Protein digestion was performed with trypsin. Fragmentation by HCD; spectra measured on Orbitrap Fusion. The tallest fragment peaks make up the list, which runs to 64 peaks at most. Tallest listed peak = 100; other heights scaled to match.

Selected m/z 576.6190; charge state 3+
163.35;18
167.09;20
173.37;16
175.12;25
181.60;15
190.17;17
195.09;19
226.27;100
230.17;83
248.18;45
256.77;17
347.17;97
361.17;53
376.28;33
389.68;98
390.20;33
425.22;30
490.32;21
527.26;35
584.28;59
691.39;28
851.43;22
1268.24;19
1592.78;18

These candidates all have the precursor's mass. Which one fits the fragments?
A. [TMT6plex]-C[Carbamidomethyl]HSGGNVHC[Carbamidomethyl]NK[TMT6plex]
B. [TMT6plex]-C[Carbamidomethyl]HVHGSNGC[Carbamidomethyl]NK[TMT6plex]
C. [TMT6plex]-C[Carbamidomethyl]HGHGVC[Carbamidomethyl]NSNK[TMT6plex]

[TMT6plex]-C[Carbamidomethyl]HGHGVC[Carbamidomethyl]NSNK[TMT6plex], choice C. Ion matches (b and y): 4 for A, 4 for B and 9 for C.

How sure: 0.99
Annotation:
389.68: b5(2+)
230.17: whole tag
584.28: b3
361.17: b4(2+)
527.26: b2
390.20: b1
376.28: y1
691.39: y4
851.43: y5
490.32: y2
167.09: internal HG-28
195.09: internal HG